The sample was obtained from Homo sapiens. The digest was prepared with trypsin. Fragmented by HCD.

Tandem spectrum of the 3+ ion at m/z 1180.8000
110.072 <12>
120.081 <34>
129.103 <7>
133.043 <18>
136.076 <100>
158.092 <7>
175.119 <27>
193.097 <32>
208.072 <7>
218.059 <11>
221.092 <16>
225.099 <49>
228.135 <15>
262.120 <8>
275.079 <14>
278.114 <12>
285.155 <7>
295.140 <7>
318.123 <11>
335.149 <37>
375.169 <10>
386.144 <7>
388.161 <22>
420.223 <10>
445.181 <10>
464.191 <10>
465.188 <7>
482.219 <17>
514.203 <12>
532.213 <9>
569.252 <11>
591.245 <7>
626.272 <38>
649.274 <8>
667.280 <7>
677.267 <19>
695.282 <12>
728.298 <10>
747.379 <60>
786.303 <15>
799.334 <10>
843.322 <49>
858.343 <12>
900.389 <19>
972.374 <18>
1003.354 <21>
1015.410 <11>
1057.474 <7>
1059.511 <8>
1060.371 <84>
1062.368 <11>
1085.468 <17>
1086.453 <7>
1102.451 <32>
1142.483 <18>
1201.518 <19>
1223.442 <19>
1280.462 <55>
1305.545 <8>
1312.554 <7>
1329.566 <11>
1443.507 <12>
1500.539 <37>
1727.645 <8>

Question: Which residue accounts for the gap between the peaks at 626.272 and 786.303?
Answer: The residue mass of cysteine (C) with carbamidomethylation is 160.031, which matches the gap of 160.031.

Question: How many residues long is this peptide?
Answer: It has 33 residues.

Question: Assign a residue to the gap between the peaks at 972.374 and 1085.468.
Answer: The separation is 113.094, consistent with leucine or isoleucine (L/I) at residue mass 113.084.

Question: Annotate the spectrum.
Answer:
110.072,imm H
120.081,imm F
133.043,imm C(cam)
136.076,imm Y
158.092,y1-NH3
175.119,y1
193.097,internal-YG-CO
218.059,internal-C[+57.0215]G
221.092,internal-YG
225.099,b2
228.135,internal-GGL
262.120,internal-GGF
275.079,internal-C[+57.0215]GG
278.114,internal-YGG
285.155,internal-GGLG
318.123,y2-NH3
335.149,y2
388.161,b3
445.181,b4
465.188,y3-NH3
482.219,y3
514.203,b5-H2O
532.213,b5
569.252,y4
626.272,y5
667.280,a6
677.267,b6-H2O
695.282,b6
786.303,y6
843.322,y7
858.343,b7
972.374,b9
1003.354,y8
1057.474,a10
1060.371,y9
1085.468,b10
1142.483,b11
1223.442,y10
1280.462,y11
1305.545,b12
1443.507,y12
1500.539,y13
1727.645,y16

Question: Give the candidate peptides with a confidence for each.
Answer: SHYGSYYGGLGYSC[+57.0215]GGFGGLGYGYGC[+57.0215]GC[+57.0215]GSFC[+57.0215]R (confidence 99%)

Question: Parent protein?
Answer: Keratin-associated protein 19-1 (KRTAP19-1, Q8IUB9), residues 2 to 34.